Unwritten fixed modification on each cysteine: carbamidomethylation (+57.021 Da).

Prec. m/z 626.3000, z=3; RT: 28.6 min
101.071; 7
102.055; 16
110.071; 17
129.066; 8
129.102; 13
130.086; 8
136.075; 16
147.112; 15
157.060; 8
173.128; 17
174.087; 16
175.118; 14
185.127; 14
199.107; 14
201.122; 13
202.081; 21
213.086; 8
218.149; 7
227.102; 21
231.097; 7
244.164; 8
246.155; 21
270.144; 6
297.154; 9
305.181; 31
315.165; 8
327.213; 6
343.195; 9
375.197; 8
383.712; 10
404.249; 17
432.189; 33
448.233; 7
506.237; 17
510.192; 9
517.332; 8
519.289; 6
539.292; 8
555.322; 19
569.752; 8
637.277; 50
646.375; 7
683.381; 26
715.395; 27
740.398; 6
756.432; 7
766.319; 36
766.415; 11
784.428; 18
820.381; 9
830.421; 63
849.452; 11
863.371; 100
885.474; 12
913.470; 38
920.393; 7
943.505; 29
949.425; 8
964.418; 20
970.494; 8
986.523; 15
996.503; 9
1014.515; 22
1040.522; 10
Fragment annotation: 175.118 [y1 +R], 246.155 [y2 +A], 375.197 [y3 +E], 506.237 [y4 +M], 637.277 [y5 +M], 766.319 [y6 +E], 863.371 [y7 +P], 432.189 [y7^2], 964.418 [y8 +T], 327.213 [b3 +VAR], 555.322 [b5 +VE], 683.381 [b6 +Q], 784.428 [b7 +T], 913.470 [b8 +E], 1014.515 [b9 +T], 766.415 [b7-H2O], 383.712 [b7-H2O^2], 448.233 [b8-H2O^2], 996.503 [b9-H2O], 756.432 [a7], 885.474 [a8], 986.523 [a9], 199.107 [int TP], 213.086 [int TE-H2O], 227.102 [int PE], 231.097 [int TE], 101.071 [imm Q], 102.055 [imm E]
Possible peptides:
1. VARVEQTETPEMMEAR: very high
Calculated monoisotopic mass: 1875.8819 Da; Error: -2.0 ppm; Explained intensity: 54%; From protein: DNA mismatch repair protein Msh6 (MSH6, P52701); Protein positions: 480-495; Species: Homo sapiens; Observed mass: 1875.878 Da

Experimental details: The analysed material came from Homo sapiens. Experimental condition: strain: HEK293; material: cells; extract: total proteome; method: SILAC labelling; fraction: 10. Digestion enzyme: trypsin. Fragmentation used: HCD.